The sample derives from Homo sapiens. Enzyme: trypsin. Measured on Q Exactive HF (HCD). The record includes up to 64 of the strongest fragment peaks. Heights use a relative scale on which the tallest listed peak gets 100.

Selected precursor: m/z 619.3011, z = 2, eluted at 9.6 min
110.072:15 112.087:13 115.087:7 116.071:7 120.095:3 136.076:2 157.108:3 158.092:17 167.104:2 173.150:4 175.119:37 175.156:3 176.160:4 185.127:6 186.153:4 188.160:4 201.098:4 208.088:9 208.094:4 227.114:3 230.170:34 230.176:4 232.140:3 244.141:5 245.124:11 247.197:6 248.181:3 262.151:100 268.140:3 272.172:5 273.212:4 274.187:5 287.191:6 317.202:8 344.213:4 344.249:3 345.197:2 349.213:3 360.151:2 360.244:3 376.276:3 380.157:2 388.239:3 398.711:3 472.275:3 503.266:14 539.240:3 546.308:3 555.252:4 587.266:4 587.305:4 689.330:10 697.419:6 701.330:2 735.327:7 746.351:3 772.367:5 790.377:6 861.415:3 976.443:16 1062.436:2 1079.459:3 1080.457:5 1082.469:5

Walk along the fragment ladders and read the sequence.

At charge 2+, a precursor m/z of 619.3011 gives a neutral mass of 1236.588 Da.

y ladder (C-terminus first), start = water + proton (19.018):
y1 175.119: +156.101 = R
y2 262.151: +87.032 = S
y 735.327: +473.176 = a gap of unknown composition
Subtract the last y ion from the whole peptide (MH+): 502.27 = a gap that may be C(+57.02) + L/I, or S + W, after taking off the terminal +229.16 (this step gives no order)

We read the b series from the N-terminus, starting from a proton (1.007):
b1 287.191: +286.184 = G with the terminal +229.16
b2 388.239: +101.048 = T
b3 503.266: +115.027 = D
b 689.330: +186.064 = a gap that may be W, or A + D, or E + G (this step gives no order)
b 790.377: +101.047 = T
b 861.415: +71.038 = A
b 976.443: +115.028 = D
Gap between the last b ion and the whole peptide (MH+, less water): 243.14 = a gap that may be R + S (this step gives no order)

From these steps alone: [+229.1629]-GTD<gap 186.064>TADSR.

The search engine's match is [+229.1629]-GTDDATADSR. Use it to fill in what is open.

DA accounts for the 186.064 gap (calc. 186.064).
Total: 1236.579 Da calculated, 1236.588 Da from the precursor.

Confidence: 90%
Fragment ions: 112.087: imm R-NH3, 157.108: y1-H2O, 158.092: y1-NH3, 175.119: y1, 230.170: tag ion, 244.141: y2-H2O, 245.124: y2-NH3, 262.151: y2, 287.191: b1, 360.151: y3-NH3, 360.244: a2, 388.239: b2, 503.266: b3, 689.330: b5, 735.327: y7, 772.367: b6-H2O, 790.377: b6, 861.415: b7, 976.443: b8